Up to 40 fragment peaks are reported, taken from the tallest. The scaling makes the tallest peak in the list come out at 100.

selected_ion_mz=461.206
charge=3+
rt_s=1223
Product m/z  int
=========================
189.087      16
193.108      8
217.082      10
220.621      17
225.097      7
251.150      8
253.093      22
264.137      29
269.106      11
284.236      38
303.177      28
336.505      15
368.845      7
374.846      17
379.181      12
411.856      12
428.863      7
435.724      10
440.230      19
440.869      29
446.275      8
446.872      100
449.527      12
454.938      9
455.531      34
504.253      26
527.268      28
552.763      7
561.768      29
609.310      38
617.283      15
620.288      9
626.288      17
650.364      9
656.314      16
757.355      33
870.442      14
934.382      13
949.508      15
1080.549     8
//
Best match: [Carbamyl]-SEDHLTESHQR, very high, 99%
PTMs: carbamylation on the N-terminus
Molecular formula: C54H84N20O23
Intensity explained: 56%
Annotated peaks: 455.53 = precursor-NH3³⁺ | 757.36 = y(6) | 561.77 = y(9)²⁺ | 264.14 = y(4)²⁺ | 303.18 = y(2) | 527.27 = y(4) | 504.25 = y(8)²⁺ | 253.09 = DH internal | 440.23 = y(3) | 220.62 = y(3)²⁺ | 626.29 = y(10)²⁺ | 374.85 = y(9)³⁺ | 656.31 = y(5) | 189.09 = ES-CO internal | 617.28 = y(10)-H2O²⁺ | 336.51 = y(8)³⁺ | 870.44 = y(7) | 379.18 = y(6)²⁺ | 435.72 = y(7)²⁺ | 217.08 = ES internal | 251.15 = HL internal | 225.10 = SH internal | 552.76 = y(9)-H2O²⁺

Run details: This sample is of Homo sapiens origin. Recorded for this sample: strain: BT-474; material: cultured breast cancer cells; extract: full proteome, hydrophilic strong anion exchange fractionation; fraction: 14. The protein sample was treated with trypsin for digestion. For these spectra the fragmentation method was HCD.